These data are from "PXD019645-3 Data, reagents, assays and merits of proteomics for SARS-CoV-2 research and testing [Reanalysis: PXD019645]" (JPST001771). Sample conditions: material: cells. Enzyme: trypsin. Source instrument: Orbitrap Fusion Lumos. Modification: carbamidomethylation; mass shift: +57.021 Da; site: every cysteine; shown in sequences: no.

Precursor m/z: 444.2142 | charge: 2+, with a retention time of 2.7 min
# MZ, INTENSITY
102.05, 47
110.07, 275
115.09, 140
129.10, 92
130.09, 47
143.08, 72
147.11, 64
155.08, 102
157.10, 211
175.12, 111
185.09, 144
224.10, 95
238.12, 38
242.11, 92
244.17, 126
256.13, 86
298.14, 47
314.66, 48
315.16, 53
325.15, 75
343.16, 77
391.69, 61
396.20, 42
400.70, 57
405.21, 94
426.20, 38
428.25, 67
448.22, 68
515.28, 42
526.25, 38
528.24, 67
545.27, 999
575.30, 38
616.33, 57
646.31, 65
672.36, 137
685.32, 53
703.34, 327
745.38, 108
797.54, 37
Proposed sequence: SPGTPGSER, 99%
Theoretical neutral mass: 886.4145 Da; Share of listed intensity explained: 65%; Observed mass: 886.414 Da; Stretches of unproven order: G6-E8
Ions assigned: 102.05: imm(E), 155.08: int(PG), 157.10: a2, 175.12: y1, 185.09: b2, 224.10: b3-H2O, 238.12: int(PGT-H2O), 242.11: b3, 256.13: int(PGT), 314.66: y6-H2O++, 315.16: a4, 325.15: b4-H2O, 343.16: b4, 391.69: y8-H2O++, 400.70: y8++, 448.22: y4, 528.24: y5-NH3, 545.27: y5, 646.31: y6, 685.32: y7-H2O, 703.34: y7